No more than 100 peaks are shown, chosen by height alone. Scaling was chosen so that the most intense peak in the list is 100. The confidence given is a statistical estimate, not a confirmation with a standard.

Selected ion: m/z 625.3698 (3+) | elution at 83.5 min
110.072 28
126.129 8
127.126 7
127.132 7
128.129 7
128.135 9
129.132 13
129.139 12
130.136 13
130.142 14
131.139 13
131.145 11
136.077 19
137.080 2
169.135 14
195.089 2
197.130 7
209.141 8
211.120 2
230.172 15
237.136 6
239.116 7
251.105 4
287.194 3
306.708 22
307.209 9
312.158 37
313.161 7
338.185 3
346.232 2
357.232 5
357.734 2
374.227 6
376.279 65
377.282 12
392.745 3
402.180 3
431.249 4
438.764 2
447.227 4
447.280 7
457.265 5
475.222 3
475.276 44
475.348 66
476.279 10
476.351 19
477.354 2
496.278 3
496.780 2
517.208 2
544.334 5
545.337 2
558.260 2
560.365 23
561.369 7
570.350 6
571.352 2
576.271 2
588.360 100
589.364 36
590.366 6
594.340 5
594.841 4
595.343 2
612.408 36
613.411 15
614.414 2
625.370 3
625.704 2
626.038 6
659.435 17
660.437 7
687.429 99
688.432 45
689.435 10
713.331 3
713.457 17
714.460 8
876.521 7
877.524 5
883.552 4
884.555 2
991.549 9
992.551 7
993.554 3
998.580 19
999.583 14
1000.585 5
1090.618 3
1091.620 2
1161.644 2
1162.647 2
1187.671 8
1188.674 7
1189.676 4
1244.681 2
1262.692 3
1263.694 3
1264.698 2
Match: (+229.16)-GSTLVPVDYTHVK(+229.16)
Confidence in the match: confident
Could also be: none in contention
Calculated monoisotopic mass: 1873.0715 Da
Matched intensity: 97%
Bonds covered: 12 of 12
Organism: Desulfitobacterium hafniense
Measured neutral mass: 1873.088 Da
Stretches of unproven order: none
Marked peaks: y(1) +K(+229.16) = 376.279, y(2) +V = 475.348, y(3) +H = 612.408, y(3)++ = 306.708, y(4) +T = 713.457, y(4)++ = 357.232, y(5) +Y = 876.521, y(5)++ = 438.764, y(6) +D = 991.549, y(6)++ = 496.278, y(7) +V = 1090.618, y(8) +P = 1187.671, y(8)++ = 594.340, b(1) +(+229.16)-G = 287.194, b(2) +S = 374.227, b(3) +T = 475.276, b(4) +L = 588.360, b(5) +V = 687.429, b(7) +PV = 883.552, b(8) +D = 998.580, b(9) +Y = 1161.644, b(10) +T = 1262.692, b(3)-H2O = 457.265, b(4)-H2O = 570.350, b(10)-H2O = 1244.681, a(2) = 346.232, a(3) = 447.280, a(4) = 560.365, a(5) = 659.435, parent+++ = 625.370, internal VP-CO = 169.135, internal VP = 197.130, internal HV-CO = 209.141, internal TH-CO = 211.120, internal HV = 237.136, internal TH = 239.116, internal PVD = 312.158, internal THV = 338.185, internal YTH = 402.180, internal PVDY = 475.222, internal DYTH = 517.208, internal PVDYT = 576.271, internal PVDYTH = 713.331, immonium H = 110.072, immonium Y = 136.077, whole tag = 230.172, tag reporter = 126.129, tag reporter = 127.126, tag reporter = 127.132, tag reporter = 128.129, tag reporter = 128.135, tag reporter = 129.132, tag reporter = 129.139, tag reporter = 130.136, tag reporter = 130.142, tag reporter = 131.139, tag reporter = 131.145, immonium Y 13C = 137.080, y(3)++ 13C = 307.209, internal PVD 13C = 313.161, y(4)++ 13C = 357.734, y(1) 13C = 377.282, b(3) 13C = 476.279, y(2) 13C = 476.351, y(2) 13C2 = 477.354, y(6)++ 13C = 496.780, a(4) 13C = 561.369, b(4)-H2O 13C = 571.352, b(4) 13C = 589.364, b(4) 13C2 = 590.366, y(8)++ 13C = 594.841, y(8)++ 13C2 = 595.343, y(3) 13C = 613.411, y(3) 13C2 = 614.414, parent+++ 13C = 625.704, a(5) 13C = 660.437, b(5) 13C = 688.432, b(5) 13C2 = 689.435, y(4) 13C = 714.460, y(5) 13C = 877.524, b(7) 13C = 884.555, y(6) 13C = 992.551, y(6) 13C2 = 993.554, b(8) 13C = 999.583, b(8) 13C2 = 1000.585, y(7) 13C = 1091.620, b(9) 13C = 1162.647, y(8) 13C = 1188.674, y(8) 13C2 = 1189.676, b(10) 13C = 1263.694, b(10) 13C2 = 1264.698

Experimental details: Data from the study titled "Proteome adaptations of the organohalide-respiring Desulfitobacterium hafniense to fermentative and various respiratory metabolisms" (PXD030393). Source species: Desulfitobacterium hafniense DCB-2. The sample: strain: DCB-2; material: cells; extract: OFF-Gel peptide fraction; fraction: 09. Peptides were produced with trypsin as the protease. Instrument: Orbitrap Fusion Lumos, HCD.